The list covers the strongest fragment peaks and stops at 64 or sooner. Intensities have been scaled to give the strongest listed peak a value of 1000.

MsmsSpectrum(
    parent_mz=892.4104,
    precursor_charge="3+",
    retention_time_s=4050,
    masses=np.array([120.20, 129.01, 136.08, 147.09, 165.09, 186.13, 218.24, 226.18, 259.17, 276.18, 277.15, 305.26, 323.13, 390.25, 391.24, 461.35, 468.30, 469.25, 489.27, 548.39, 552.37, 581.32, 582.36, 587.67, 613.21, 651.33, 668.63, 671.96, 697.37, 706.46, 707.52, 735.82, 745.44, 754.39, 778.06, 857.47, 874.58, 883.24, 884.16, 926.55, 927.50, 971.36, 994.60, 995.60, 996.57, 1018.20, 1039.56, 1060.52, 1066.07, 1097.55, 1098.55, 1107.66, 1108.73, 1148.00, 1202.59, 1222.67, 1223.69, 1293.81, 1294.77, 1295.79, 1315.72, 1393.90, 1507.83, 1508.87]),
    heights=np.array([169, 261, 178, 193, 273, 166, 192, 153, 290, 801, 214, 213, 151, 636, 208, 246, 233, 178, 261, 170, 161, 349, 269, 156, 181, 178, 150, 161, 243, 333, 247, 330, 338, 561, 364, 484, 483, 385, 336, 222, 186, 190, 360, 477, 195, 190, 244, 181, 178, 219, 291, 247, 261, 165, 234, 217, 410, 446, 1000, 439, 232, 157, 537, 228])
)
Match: SLEAM[Oxidation]MSAAMGADFHFSSTLGIQEK (confidence 50%); SLEAMM[Oxidation]SAAMGADFHFSSTLGIQEK (confidence 10%)
Localization is not certain.
Observed mass: 2674.209 Da
Marked peaks, assuming the first: F immonium at 120.20, y(1)-H2O at 129.01, y(1) at 147.09, y(2)-NH3 or y(4)++ at 259.17, y(2) at 276.18, b(5) at 548.39, a(6) at 651.33, y(12)++ at 697.37, b(14)-H2O++ at 706.46, b(16)++ at 857.47, b(10) at 1039.56, y(24)++ at 1294.77, y(12) at 1393.90

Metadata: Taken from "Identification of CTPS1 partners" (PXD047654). The specimen is from Homo sapiens. Conditions of this sample: strain: HEK293T; material: cells; extract: GFP-Trap immunoprecipitate, on-bead tryptic digest. Protein cleavage by trypsin. Note that the data were acquired on Orbitrap Fusion with HCD fragmentation. Fragment m/z values are accurate only to about 0.5.